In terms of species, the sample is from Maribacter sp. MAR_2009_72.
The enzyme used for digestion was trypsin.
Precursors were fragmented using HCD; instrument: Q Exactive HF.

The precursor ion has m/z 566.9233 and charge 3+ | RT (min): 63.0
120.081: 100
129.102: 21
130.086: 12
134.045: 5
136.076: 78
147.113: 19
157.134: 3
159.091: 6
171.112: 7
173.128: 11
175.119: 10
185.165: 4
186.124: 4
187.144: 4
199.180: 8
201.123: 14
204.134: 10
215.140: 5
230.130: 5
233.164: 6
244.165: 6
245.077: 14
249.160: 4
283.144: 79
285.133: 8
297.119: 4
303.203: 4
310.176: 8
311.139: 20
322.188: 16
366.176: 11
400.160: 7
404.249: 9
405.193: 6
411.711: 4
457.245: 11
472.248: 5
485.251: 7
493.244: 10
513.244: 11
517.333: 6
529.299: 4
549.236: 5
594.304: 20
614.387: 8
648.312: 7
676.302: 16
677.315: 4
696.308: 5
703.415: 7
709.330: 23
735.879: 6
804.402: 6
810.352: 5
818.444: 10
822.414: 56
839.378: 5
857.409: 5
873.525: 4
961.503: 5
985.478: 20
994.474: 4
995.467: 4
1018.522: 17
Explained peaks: 175.119 (y(1) +R), 549.236 (y(4) +NME), 696.308 (y(5) +F), 810.352 (y(6) +N), 994.474 (y(8) +LA), 297.119 (b(3)-18), 120.081 (immonium F)
First choice: EGQQFDLANFNMER
Confidence in the match: 90%
PTMs: none
Molecular formula: C72H107N21O25S
Error: +0.8 ppm
Cleavages seen: 5 of 13
Neutral mass: 1697.748 Da
Residues the ladder does not order: E1-D6, L7-A8, N11-E13